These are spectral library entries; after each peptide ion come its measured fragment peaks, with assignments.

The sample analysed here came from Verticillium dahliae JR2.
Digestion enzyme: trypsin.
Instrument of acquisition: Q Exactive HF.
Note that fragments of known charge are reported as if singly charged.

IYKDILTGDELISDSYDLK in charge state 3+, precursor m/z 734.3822
(183.113, 11.9) (IS-H2O internal),
(185.126, 2.6),
(185.165, 6.0),
(193.258, 2.6),
(199.181, 4.8),
(201.124, 22.1) (IS internal),
(213.161, 7.4),
(215.139, 5.0) (LT internal),
(229.118, 5.1) (DI internal),
(231.097, 3.4),
(243.133, 3.6) (EL internal),
(249.159, 12.8) (a2),
(258.107, 3.6),
(260.087, 12.1),
(260.197, 18.4) (y2),
(277.153, 4.3) (b2),
(298.141, 3.3),
(302.097, 3.6) (GDE internal),
(313.148, 3.5),
(318.145, 4.7),
(331.162, 3.6),
(357.215, 3.8) (y3-H2O),
(359.157, 3.6),
(366.129, 12.5) (DSY internal),
(375.224, 11.3) (y3),
(385.208, 3.0),
(387.190, 3.3) (LTGD internal),
(447.187, 10.7),
(470.302, 3.1),
(481.150, 3.3),
(481.868, 3.1),
(482.259, 3.0),
(520.277, 4.9) (b4),
(561.291, 3.1),
(568.185, 5.3),
(625.318, 23.0) (y5),
(633.358, 11.8) (b5),
(681.278, 3.5),
(715.407, 4.1),
(740.343, 16.7) (y6),
(746.443, 9.8) (b6),
(809.378, 4.3) (y7-H2O),
(827.380, 100.0) (y7),
(847.493, 5.2) (b7),
(872.430, 3.6),
(892.422, 3.0),
(940.459, 60.5) (y8),
(942.436, 3.1),
(960.905, 2.8),
(982.635, 21.0),
(983.622, 12.5),
(1035.500, 6.3) (y18-H2O^2+),
(1053.550, 4.4) (y9),
(1148.573, 28.1) (b10),
(1233.658, 3.0),
(1261.683, 3.8) (b11),
(1352.245, 5.9),
(1428.781, 12.2)
Estimated probability: 0.99

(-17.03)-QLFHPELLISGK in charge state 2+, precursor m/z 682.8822
(101.072, 2.3) (imm. Q),
(106.676, 2.0),
(110.072, 82.8) (imm. H),
(120.081, 24.5) (imm. F),
(129.103, 45.5) (y1-H2O),
(130.087, 16.1) (y1-NH3),
(136.076, 3.6),
(143.119, 2.5),
(147.113, 30.5) (y1),
(159.092, 2.5),
(171.112, 2.3),
(175.120, 2.9),
(183.114, 3.1) (IS-H2O internal),
(186.124, 10.8) (y2-H2O),
(187.109, 2.7) (y2-NH3),
(197.128, 1.9) (a2),
(200.140, 2.6),
(201.124, 2.9) (IS internal),
(204.135, 32.3) (y2),
(216.135, 2.5),
(222.673, 3.0),
(226.484, 1.9),
(227.103, 10.5) (PE internal),
(227.176, 2.5) (LL internal),
(229.119, 2.9),
(235.120, 3.1) (HP internal),
(257.141, 18.0) (FH-CO internal),
(260.198, 2.3),
(273.156, 2.3) (y3-H2O),
(285.133, 4.1) (FH internal),
(291.166, 65.3) (y3),
(310.938, 1.8),
(340.187, 23.5) (PEL internal),
(354.214, 2.0),
(404.250, 20.0) (y4),
(425.277, 4.4),
(453.271, 26.1) (PELL internal),
(480.811, 1.9),
(481.257, 74.4) (b8^2+),
(488.285, 3.9) (y9-H2O^2+),
(509.252, 66.5) (b4),
(517.336, 8.9) (y5),
(538.359, 3.6),
(540.303, 2.3),
(566.356, 4.6) (PELLI internal),
(630.414, 7.0) (y6),
(673.877, 2.0) (parent-H2O^2+),
(707.348, 2.5) (a6),
(735.350, 13.3) (b6),
(759.465, 2.6) (y7),
(820.441, 8.6) (a7),
(838.503, 2.1) (y8-H2O),
(848.436, 45.4) (b7),
(854.513, 2.8),
(856.517, 100.0) (y8),
(933.519, 4.4) (a8),
(961.518, 53.9) (b8),
(963.502, 1.8),
(990.579, 2.0),
(993.570, 12.9) (y9),
(1046.599, 2.7) (a9),
(1074.594, 21.7) (b9),
(1143.615, 7.0) (b10-H2O),
(1161.624, 1.9) (b10)
Estimated probability: 0.99

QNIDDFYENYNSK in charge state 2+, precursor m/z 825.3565
(116.181, 9.4),
(120.082, 13.7) (imm. F),
(125.934, 9.4),
(129.102, 37.2) (y1-H2O),
(130.086, 15.1) (y1-NH3),
(136.076, 34.4) (imm. Y),
(141.503, 9.5),
(147.113, 13.7) (y1),
(181.060, 50.6),
(197.103, 33.5),
(198.087, 48.3),
(200.138, 10.6),
(216.134, 12.2) (y2-H2O),
(225.099, 72.0) (b2-H2O),
(225.122, 8.5),
(226.082, 82.0) (b2-NH3),
(234.143, 59.5) (y2),
(243.109, 100.0) (b2),
(278.113, 13.1) (NY internal),
(294.144, 44.7),
(311.171, 73.4),
(331.161, 15.9) (y3-NH3),
(338.180, 33.9) (b3-H2O),
(339.166, 54.5) (b3-NH3),
(344.145, 32.4) (IDD internal),
(348.190, 73.3) (y3),
(356.194, 11.3) (b3),
(378.128, 13.6) (DDF internal),
(391.160, 22.5),
(407.155, 13.7) (YEN internal),
(453.210, 37.4) (b4-H2O),
(454.196, 14.1) (b4-NH3),
(511.250, 44.5) (y4),
(552.194, 13.4),
(568.233, 34.6) (b5-H2O),
(569.220, 38.4) (b5-NH3),
(608.267, 11.4) (y5-NH3),
(625.294, 82.9) (y5),
(715.299, 15.5) (b6-H2O),
(737.313, 14.4) (y6-NH3),
(754.339, 74.3) (y6),
(917.397, 92.4) (y7),
(918.386, 17.4),
(947.319, 11.2),
(1007.411, 11.9) (b8-H2O),
(1064.459, 86.1) (y8),
(1121.441, 17.9) (b9-H2O),
(1179.484, 48.2) (y9),
(1277.494, 12.1) (y10-NH3),
(1294.521, 85.6) (y10),
(1407.612, 20.1) (y11)
Estimated probability: 0.99